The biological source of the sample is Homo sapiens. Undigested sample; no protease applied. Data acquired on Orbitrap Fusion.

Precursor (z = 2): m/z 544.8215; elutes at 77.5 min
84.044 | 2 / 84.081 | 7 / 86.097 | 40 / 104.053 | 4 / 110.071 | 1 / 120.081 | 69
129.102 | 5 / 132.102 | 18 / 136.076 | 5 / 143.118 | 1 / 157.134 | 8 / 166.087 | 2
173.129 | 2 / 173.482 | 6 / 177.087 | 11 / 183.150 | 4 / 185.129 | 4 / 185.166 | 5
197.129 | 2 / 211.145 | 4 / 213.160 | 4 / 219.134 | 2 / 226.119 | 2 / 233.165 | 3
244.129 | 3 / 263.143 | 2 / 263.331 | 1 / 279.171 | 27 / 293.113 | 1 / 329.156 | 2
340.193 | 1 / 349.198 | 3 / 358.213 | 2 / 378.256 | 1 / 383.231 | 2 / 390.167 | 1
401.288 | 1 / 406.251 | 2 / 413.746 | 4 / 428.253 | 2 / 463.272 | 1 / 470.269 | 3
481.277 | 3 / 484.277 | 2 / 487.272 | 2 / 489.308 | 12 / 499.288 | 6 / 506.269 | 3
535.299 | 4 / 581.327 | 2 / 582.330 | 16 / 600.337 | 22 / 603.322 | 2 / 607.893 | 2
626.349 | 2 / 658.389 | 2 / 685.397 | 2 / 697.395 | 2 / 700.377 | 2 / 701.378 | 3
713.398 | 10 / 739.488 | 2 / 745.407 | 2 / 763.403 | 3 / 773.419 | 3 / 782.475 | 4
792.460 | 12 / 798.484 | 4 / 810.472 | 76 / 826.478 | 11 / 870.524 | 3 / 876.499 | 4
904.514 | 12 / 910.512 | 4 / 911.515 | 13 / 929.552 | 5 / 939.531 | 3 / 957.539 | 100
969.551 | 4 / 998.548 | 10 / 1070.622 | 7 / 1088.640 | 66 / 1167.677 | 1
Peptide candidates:
#1 ALDKATPLFI, 99%
Mods: none
Formula: C52H85N11O14
Calculated monoisotopic mass: 1087.6277 Da
Error: +0.6 ppm
Share of listed intensity explained: 75%
Bond coverage: 7 of 9
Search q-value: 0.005
From protein: Ankyrin repeat and SOCS box protein 3 (ASB3, Q9Y575)
Location: 209-218
Measured neutral mass: 1087.628 Da
Explained peaks: 132.102 y1 +I; 279.171 y2 +F; 489.308 y4 +PL; 904.514 y8; 185.129 b2 +AL; 428.253 b4 +DK; 499.288 b5 +A; 600.337 b6 +T; 697.395 b7 +P; 349.198 b7++; 810.472 b8 +L; 957.539 b9 +F; 481.277 b5-H2O; 582.330 b6-H2O; 340.193 b7-H2O++; 792.460 b8-H2O; 939.531 b9-H2O; 470.269 b9-H2O++; 157.134 a2; 782.475 a8; 929.552 a9; 1088.640 precursor; 183.150 int(PL-CO); 211.145 int(PL); 244.129 int(DK); 358.213 int(PLF); 383.231 int(ATPL); 84.081 immonium K-NH3; 86.097 immonium L/I; 120.081 immonium F